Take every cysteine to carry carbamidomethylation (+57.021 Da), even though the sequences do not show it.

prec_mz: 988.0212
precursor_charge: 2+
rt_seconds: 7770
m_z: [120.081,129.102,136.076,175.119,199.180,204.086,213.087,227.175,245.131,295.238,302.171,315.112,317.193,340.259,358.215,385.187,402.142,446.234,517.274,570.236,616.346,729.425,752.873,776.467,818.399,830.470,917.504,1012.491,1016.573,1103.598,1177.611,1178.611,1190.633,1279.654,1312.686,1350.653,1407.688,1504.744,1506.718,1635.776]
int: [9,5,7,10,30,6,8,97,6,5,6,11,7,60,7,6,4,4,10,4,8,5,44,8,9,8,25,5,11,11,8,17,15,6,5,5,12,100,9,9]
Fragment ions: y1+ (175.119) | a2+ (199.180) | b2+ (227.175) | int. LM (245.131) | int. STL (302.171) | int. PGC (315.112) | y3+ (317.193) | b3+ (340.259) | int. ILM (358.215) | int. PGCS (402.142) | y4+ (446.234) | y5+ (517.274) | y6+ (616.346) | y7+ (729.425) | y15++ (752.873) | y16++ (818.399) | y8+ (830.470) | y9+ (917.504) | y10+ (1016.573) | y11+ (1103.598) | y12+ (1190.633) | y13+ (1350.653) | y14+ (1407.688) | y15+ (1504.744) | y16+ (1635.776)
Possible peptides:
1. IILMPGCSSVSTLVAEAAR [0.99]
Modifications: only the fixed ones | Chemical formula: C84H147N23O27S2 | Calculated mass: 1974.0278 Da | Precursor error: +0.0 ppm | Measured neutral mass: 1974.028 Da

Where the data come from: The sample under study is from Mus musculus. Recorded for this sample: genotype: wild type; material: forebrain; extract: integral membrane fraction (carbonate-extracted); time: adult. The digest was prepared with trypsin.